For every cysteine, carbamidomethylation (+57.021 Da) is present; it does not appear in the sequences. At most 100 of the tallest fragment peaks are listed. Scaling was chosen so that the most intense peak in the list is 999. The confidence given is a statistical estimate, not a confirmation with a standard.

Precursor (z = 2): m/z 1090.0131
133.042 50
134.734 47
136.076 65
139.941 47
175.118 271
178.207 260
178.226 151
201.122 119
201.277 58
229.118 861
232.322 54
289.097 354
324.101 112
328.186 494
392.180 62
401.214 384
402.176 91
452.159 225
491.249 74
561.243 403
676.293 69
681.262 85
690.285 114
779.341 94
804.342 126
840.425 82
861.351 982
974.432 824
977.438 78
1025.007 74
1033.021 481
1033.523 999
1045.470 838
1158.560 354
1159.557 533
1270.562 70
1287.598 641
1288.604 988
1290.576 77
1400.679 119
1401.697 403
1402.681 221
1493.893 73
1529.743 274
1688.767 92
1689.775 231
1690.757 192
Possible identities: {"VEVYCQIELALGNECPER": "99%"}
Mods: only the fixed ones; Molecular formula: C92H147N25O32S2; Monoisotopic mass: 2178.0085 Da; Precursor error: +1.4 ppm; Cleavages seen: 13 of 17; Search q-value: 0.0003; Order not fixed by the main ion series: V1-E2, C5-Q6, G12-N13, P16-E17
Fragment assignments:
y11 iso1	1288.604
y7	861.351
b2	229.118
y9	1045.470
y8	974.432
y11	1287.598
b3	328.186
y4	561.243
y3	401.214
internal CQ	289.097
y10	1158.560
y1	175.118
internal YCQ	452.159
a2	201.122
y12	1400.679
y5	690.285
internal YC	324.101
b6	779.341
y14	1688.767
internal CQI	402.176
b4	491.249
y11-NH3	1270.562
Imm-Y	136.076
internal EVY	392.180
Imm-C(cam)	133.042

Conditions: Experimental condition: run type: standard; material: synthetic tryptic peptide pool. Fragmentation by HCD; spectra measured on Orbitrap Fusion ETD. Material: synthetic peptides.